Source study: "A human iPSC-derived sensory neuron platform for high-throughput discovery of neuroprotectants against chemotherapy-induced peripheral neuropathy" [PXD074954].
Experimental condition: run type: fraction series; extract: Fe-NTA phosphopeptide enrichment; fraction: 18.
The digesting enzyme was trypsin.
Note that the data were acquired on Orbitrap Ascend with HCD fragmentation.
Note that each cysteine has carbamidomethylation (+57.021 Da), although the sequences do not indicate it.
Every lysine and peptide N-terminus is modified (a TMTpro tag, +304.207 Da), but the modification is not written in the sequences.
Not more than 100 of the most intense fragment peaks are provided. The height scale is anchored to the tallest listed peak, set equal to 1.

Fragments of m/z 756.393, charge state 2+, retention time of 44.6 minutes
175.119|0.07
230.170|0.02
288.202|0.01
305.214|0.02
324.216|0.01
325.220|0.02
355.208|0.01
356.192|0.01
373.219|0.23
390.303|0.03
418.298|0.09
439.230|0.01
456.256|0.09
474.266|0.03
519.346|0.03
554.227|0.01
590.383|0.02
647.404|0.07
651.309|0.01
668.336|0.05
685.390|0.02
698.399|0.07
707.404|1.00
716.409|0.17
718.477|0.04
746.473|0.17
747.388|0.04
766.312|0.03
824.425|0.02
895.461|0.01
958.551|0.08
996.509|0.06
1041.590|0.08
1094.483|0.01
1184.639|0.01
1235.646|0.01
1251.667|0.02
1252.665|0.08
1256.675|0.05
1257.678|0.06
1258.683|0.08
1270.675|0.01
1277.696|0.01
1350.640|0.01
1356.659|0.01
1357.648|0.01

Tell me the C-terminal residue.
Arginine, written R.

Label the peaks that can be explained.
175.119 [y1] | 373.219 [y3] | 554.227 [y4] | 766.312 [y6] | 1094.483 [y10] | 418.298 [b1] | 519.346 [b2] | 590.383 [b3] | 647.404 [b4] | 746.473 [b5] | 958.551 [b7] | 355.208 [y3-H2O] | 356.192 [y3-NH3] | 456.256 [y4-H3PO4] | 668.336 [y6-H3PO4] | 824.425 [y8-H3PO4] | 895.461 [y9-H3PO4] | 996.509 [y10-H3PO4] | 1041.590 [b8-H3PO4] | 390.303 [a1] | 718.477 [a5] | 707.404 [parent-H3PO4++] | 747.388 [parent-H2O++] | 305.214 [intact tag]

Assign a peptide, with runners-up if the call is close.
LTAGVPDT[Phospho]PTR (99%)

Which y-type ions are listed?
y1, y3, y4, y6 and y10.

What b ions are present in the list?
b1, b2, b3, b4, b5 and b7.

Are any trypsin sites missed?
It has none.